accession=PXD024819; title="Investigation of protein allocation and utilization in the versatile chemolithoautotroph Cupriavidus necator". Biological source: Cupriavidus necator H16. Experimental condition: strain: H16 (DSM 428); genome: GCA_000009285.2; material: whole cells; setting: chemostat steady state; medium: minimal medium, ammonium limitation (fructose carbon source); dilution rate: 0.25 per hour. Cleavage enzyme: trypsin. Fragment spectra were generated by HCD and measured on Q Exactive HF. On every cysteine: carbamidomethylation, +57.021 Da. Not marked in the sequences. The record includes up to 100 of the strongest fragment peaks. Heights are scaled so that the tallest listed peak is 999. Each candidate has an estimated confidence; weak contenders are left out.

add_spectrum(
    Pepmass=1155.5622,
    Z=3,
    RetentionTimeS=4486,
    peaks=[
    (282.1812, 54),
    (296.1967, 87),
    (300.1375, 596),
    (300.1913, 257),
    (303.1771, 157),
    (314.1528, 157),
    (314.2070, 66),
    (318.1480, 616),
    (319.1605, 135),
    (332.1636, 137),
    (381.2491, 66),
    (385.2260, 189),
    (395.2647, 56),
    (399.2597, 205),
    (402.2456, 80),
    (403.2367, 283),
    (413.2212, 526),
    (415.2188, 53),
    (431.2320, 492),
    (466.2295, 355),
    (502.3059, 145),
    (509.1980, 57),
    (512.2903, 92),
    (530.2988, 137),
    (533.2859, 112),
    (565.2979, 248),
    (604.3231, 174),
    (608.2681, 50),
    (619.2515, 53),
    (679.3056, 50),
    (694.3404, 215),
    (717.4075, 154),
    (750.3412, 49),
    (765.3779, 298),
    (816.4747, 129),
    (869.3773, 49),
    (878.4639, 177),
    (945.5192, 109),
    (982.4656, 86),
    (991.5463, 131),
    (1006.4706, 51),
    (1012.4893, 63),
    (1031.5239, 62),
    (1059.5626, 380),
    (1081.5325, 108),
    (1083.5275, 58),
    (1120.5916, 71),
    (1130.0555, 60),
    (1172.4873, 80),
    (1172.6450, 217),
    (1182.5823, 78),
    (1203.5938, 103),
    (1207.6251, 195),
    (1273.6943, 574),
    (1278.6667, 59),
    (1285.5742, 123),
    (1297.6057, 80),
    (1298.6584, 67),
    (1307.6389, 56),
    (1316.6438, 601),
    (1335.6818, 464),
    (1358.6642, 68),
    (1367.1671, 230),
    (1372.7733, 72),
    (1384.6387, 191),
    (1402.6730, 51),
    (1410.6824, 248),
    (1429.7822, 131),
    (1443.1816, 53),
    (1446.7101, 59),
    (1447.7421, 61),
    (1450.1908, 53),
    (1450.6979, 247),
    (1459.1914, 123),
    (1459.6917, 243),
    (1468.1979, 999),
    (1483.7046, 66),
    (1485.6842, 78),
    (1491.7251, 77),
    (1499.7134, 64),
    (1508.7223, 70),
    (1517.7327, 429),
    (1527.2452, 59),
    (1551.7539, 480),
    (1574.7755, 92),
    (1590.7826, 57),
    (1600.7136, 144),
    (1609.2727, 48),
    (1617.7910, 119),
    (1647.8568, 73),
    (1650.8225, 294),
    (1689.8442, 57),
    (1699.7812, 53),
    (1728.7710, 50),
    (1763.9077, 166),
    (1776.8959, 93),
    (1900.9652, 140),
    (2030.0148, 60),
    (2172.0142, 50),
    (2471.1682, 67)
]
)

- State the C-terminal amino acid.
  Lysine, K.

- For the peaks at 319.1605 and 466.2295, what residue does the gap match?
  Here the gap is 147.0690, a match for phenylalanine (F) with its residue mass of 147.0684.

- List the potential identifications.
  VMSLVN[Deamidated]STPEFTEQHLVTN[Deamidated]GASELLAEVFGDK - 99%

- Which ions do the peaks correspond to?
  319.1605 y3
466.2295 y4
565.2979 y5
694.3404 y6
765.3779 y7
878.4639 y8
991.5463 y9
1120.5916 y10
1207.6251 y11
1278.6667 y12
1335.6818 y13
1450.6979 y14
1551.7539 y15
1650.8225 y16
1763.9077 y17
1900.9652 y18
1130.0555 y21^2
1203.5938 y22^2
1316.6438 y24^2
1367.1671 y25^2
1410.6824 y26^2
1468.1979 y27^2
1517.7327 y28^2
1617.7910 y30^2
318.1480 b3
431.2320 b4
530.2988 b5
1358.6642 y25-NH3^2
1459.1914 y27-H2O^2
1459.6917 y27-NH3^2
1508.7223 y28-H2O^2
1609.2727 y30-NH3^2
300.1375 b3-H2O
413.2212 b4-H2O
512.2903 b5-H2O
1491.7251 b28-NH3^2
403.2367 a4
502.3059 a5
282.1812 int(SLV-H2O)
296.1967 int(LVT-H2O)
300.1913 int(SLV)
314.1528 int(MSL-H2O)
314.2070 int(LVT)
332.1636 int(MSL)
415.2188 int(SLVN[Deamidated])

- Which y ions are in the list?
  y3, y4, y5, y6, y7, y8, y9, y10, y11, y12, y13, y14, y15, y16, y17, y18, y21, y22, y24, y25, y26, y27, y28 and y30.

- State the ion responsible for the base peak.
  m/z 1468.1979 represents y27^2, namely the last 27 residues (NSTPEFTEQHLVTNGASELLAEVFGDK), charge 2+.